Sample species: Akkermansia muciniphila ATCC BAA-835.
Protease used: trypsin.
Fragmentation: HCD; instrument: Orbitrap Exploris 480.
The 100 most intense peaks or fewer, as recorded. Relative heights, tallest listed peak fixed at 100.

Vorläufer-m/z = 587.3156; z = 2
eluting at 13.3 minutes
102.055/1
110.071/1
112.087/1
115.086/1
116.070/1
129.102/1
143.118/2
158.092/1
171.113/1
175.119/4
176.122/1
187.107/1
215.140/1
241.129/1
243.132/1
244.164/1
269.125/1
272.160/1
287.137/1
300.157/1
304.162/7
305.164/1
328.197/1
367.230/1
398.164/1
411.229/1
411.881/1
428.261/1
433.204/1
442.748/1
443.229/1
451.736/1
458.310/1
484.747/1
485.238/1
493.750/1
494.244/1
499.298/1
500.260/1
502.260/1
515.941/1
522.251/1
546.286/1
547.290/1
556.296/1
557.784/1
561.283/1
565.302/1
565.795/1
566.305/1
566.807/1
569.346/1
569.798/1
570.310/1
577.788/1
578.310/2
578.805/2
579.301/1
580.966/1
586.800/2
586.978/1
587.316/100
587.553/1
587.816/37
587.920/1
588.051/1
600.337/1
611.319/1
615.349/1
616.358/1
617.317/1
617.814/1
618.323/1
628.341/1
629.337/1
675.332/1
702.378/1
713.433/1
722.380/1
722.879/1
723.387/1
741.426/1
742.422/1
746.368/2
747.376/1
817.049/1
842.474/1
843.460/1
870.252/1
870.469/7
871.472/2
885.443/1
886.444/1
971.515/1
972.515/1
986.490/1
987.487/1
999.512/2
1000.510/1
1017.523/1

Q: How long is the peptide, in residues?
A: Residue count: 10.

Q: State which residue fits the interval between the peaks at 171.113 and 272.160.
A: A gap of 101.047 fits threonine (T), residue mass 101.048.

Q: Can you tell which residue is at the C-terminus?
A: R, that is, arginine.

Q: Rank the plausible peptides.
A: GLTRAELEER (confidence 99%)

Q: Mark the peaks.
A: y(1) 175.12, y(2) 304.16, y(3) 433.20, y(4) 546.29, y(5) 675.33, y(6) 746.37, y(7)^2 451.74, y(8)^2 502.26, b(2) 171.11, b(3) 272.16, b(4) 428.26, b(5) 499.30, b(6) 628.34, b(7) 741.43, b(8) 870.47, b(9) 999.51, b(9)^2 500.26, y(1)-17 158.09, y(2)-17 287.14, y(7)-17 885.44, y(7)-17^2 443.23, y(8)-17 986.49, y(8)-17^2 493.75, b(6)-17 611.32, a(2) 143.12, a(3) 244.16, a(7) 713.43, a(8) 842.47, a(9) 971.52, prec-18^2 578.31, prec-17^2 578.81, prec^2 587.32, internal-LT 215.14, internal-EL 243.13, imm. E 102.06, imm. R-17 112.09, y(1) iso1 176.12, y(2) iso1 305.16, y(4) iso1 547.29, prec^2 iso1 587.82, y(6) iso1 747.38, b(8) iso1 871.47, y(7)-17 iso1 886.44, a(9) iso1 972.52, y(8)-17 iso1 987.49, b(9) iso1 1000.51

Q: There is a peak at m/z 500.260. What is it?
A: The ion b(9)^2 gives the peak at m/z 500.260; it corresponds to the first 9 residues (GLTRAELEE), charge 2+.

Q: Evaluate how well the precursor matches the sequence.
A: Error in ppm: +1.4 (calculated m/z 587.3148).

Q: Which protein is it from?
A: Tetratricopeptide repeat protein (Amuc_1443, B2UKZ2), residues 220 to 229.

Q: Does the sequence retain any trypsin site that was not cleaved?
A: Count: 1. Location: after R4.